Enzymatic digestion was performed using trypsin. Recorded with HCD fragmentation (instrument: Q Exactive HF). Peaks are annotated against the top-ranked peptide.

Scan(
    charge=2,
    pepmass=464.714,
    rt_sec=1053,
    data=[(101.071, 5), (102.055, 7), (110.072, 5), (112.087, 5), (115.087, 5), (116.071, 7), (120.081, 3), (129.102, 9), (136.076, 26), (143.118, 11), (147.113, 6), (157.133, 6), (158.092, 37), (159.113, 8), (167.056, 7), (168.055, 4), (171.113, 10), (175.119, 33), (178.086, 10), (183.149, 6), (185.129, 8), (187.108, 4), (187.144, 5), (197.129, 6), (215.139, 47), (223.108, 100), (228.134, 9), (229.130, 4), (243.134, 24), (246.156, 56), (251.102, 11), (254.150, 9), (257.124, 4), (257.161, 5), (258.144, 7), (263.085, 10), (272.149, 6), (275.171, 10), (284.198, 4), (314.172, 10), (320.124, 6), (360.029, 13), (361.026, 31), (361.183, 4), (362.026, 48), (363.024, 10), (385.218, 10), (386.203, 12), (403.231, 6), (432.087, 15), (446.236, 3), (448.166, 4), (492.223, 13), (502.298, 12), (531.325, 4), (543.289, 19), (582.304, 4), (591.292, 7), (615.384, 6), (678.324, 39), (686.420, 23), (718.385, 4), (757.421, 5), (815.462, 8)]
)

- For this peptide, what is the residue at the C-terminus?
  Arginine, symbol R.

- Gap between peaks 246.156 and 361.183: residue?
  The interval measures 115.027 and matches aspartate (D), residue mass 115.027.

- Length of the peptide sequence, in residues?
  8 amino acid residues.

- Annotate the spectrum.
  Imm-R-NH3 at 112.087; Imm-Y at 136.076; y1-NH3 at 158.092; y1 at 175.119; a2 at 223.108; y2-NH3 at 229.130; y2 at 246.156; b2 at 251.102; b3-H2O at 320.124; y3 at 361.183; y4 at 492.223; y5 at 591.292; y6 at 678.324

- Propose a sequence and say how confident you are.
  #1 SYSVMDAR	0.99
Looks chimeric with: LEALVQQK, 2+, precursor 464.78. Ions: y1 at 147.113; b2 at 243.134; y2 at 275.171; b3 at 314.172; y3 at 403.231; y4 at 502.298; y5 at 615.384; y6 at 686.420; y7 at 815.462